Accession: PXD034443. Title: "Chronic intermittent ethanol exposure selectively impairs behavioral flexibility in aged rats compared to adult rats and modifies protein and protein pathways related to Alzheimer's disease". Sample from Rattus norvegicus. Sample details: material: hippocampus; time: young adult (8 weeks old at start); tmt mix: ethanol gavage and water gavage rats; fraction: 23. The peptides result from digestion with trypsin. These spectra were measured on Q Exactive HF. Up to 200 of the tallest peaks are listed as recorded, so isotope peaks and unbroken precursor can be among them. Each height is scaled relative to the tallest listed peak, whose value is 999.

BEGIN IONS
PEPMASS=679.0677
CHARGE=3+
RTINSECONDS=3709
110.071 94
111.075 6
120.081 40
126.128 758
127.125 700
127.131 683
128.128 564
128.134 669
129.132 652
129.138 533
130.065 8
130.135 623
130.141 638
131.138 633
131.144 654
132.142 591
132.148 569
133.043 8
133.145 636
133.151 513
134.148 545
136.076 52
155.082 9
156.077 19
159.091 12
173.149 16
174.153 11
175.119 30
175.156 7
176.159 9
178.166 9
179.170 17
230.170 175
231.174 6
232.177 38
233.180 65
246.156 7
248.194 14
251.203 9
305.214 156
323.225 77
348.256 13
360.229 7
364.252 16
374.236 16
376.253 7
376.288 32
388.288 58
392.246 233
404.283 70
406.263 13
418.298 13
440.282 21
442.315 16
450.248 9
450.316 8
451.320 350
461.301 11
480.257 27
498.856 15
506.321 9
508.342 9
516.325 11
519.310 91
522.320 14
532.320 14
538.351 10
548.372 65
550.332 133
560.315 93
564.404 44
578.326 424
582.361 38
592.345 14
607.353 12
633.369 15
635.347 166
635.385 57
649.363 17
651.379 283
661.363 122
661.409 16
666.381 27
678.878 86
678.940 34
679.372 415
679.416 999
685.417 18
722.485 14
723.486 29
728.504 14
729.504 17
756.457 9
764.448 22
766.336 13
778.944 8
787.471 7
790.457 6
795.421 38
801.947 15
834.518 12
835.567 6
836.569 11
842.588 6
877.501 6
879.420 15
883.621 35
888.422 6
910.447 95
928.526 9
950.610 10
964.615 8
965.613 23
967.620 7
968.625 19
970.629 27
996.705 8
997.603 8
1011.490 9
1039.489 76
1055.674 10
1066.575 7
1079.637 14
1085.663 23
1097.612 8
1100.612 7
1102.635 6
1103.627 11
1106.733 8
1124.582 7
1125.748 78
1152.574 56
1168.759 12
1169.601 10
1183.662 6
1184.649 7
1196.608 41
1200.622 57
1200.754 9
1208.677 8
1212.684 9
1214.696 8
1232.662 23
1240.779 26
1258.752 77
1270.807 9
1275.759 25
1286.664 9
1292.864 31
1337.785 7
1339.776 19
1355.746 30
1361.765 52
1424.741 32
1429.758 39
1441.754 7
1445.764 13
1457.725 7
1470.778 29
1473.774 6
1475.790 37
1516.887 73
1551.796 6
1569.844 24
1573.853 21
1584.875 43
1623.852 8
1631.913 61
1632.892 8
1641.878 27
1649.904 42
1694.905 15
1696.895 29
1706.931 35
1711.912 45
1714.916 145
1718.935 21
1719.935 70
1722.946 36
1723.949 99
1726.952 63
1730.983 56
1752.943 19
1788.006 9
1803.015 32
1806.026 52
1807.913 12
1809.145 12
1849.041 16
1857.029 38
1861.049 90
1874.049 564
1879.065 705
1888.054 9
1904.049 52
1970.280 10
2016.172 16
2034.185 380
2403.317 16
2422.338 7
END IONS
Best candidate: (+304.21)-VDFEDEIK(+304.21)K(+304.21)
Reliability: 0.99
Molecular formula: C74[13C]21H154N14[15N]6O27 | Monoisotopic mass: 2034.1819 Da | Explained intensity: 58% | Backbone bonds with an ion: 8 of 8 | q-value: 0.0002 | Protein match: WD repeat-containing protein 48 (Wdr48, A6I3Y0) | Protein positions: 401-409 | Organism: Rattus norvegicus | Measured neutral mass: 2034.181 Da | Residues whose order the peaks leave open: none
Peak identities:
tag reporter	126.128
tag reporter	127.125
tag reporter	127.131
tag reporter	128.134
tag reporter	131.144
tag reporter	129.132
tag reporter	130.141
tag reporter	133.145
tag reporter	131.138
tag reporter	130.135
tag reporter	132.142
tag reporter	132.148
tag reporter	128.128
tag reporter	134.148
tag reporter	129.138
tag reporter	133.151
y(1)+	451.320
whole tag	305.214
b(5)+	910.447
b(2)+	519.310
y(4)+	1125.748
b(6)+	1039.489
y(7)+	1516.887
b(1)+	404.283
y(8)+	1631.913
b(7)+	1152.574
b(8)+	1584.875
immonium F	120.081
b(4)+	795.421
y(2)+	883.621
a(1)+	376.288
b(3)+	666.381
y(5)+	1240.779
y(6)++	685.417
y(2)++	442.315
y(3)++	498.856
a(6)+	1011.490
y(3)+	996.705
a(7)+	1124.582